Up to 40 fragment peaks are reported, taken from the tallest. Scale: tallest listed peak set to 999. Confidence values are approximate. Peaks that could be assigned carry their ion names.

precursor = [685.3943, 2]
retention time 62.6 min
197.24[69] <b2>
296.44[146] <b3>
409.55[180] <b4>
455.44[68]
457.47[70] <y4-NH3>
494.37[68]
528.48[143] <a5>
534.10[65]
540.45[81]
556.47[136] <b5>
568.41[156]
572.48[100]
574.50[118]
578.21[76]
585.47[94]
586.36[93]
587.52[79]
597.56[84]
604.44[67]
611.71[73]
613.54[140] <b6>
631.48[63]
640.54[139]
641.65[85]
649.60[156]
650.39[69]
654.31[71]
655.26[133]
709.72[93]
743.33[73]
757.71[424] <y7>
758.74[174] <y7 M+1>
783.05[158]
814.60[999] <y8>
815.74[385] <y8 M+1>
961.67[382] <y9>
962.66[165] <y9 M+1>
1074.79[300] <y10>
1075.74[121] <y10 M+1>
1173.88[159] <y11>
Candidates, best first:
1) PVVLFGPVSDLAR, fairly confident
Chemical formula: C64H104N16O17 | Intensity explained: 64% | Bond coverage: 5 of 12 | Neutral mass: 1368.774 Da

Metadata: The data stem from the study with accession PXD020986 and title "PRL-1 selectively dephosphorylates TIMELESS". Material from Drosophila melanogaster was analysed. S2 cells transfected with kinases, tagged TIM/PER and PRL-1 or PRL-1 dsRNA; copper induction, MG132 and cycloheximide; immunoprecipitation, SDS-PAGE band excision, in-gel digestion; LTQ Orbitrap Elite phosphosite identification (Proteome Discoverer msf results). The sample: strain: S2; material: cells, immunoprecipitated gel band. Proteins were proteolysed with trypsin. Instrument: LTQ Orbitrap Elite, CID. MS2 resolution: low (0.5 m/z tolerance).